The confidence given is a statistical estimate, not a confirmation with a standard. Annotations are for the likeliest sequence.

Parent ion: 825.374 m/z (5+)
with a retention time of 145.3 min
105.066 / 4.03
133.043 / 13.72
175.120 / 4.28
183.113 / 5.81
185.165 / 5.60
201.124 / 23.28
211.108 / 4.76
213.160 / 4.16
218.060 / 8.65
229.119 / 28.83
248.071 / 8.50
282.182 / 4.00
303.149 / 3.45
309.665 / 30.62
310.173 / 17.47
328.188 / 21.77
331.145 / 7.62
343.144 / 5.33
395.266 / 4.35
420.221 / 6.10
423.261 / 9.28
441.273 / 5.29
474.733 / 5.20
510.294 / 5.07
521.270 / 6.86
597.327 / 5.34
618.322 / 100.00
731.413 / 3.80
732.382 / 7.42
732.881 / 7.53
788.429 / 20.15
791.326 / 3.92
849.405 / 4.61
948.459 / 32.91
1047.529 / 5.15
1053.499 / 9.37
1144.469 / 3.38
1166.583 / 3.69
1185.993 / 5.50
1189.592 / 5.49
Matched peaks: imm(C(cam)) at 133.04, y1 at 175.12, internal-VL-CO at 185.17, a2 at 201.12, b2-H2O at 211.11, internal-VL at 213.16, internal-C[Carbamidomethyl]G at 218.06, b2 at 229.12, internal-SC[Carbamidomethyl] at 248.07, y6++ at 309.67, b3-H2O at 310.17, b3 at 328.19, internal-C[Carbamidomethyl]GL at 331.15, y4 at 420.22, b4-H2O at 423.26, b4 at 441.27, y9++ at 474.73, b5-H2O at 510.29, y5 at 521.27, y6 at 618.32, y7 at 731.41, y8 at 788.43, y9 at 948.46, y10 at 1047.53
Proposed peptides:
1. EVVLSC[Carbamidomethyl]PN[Deamidated]GGSLTHTYTHIESC[Carbamidomethyl]QC[Carbamidomethyl]QDTVC[Carbamidomethyl]GLPTGTSR - 70%
2. EVVLSC[Carbamidomethyl]PNGGSLTHTYTHIESC[Carbamidomethyl]Q[Deamidated]C[Carbamidomethyl]QDTVC[Carbamidomethyl]GLPTGTSR - 10%
3. EVVLSC[Carbamidomethyl]PNGGSLTHTYTHIESC[Carbamidomethyl]QC[Carbamidomethyl]Q[Deamidated]DTVC[Carbamidomethyl]GLPTGTSR - 10%
The fragments leave the site open.
Source protein: Mucin-2 (MUC2, Q02817)
Location: 5241-5277
Taxon: Homo sapiens

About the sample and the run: In terms of species, the sample is from Homo sapiens. Sample details: material: colorectal tissue, microdissected cells (FFPE); clinical group: adenoma. Proteolysis was carried out with trypsin. Fragmented by HCD.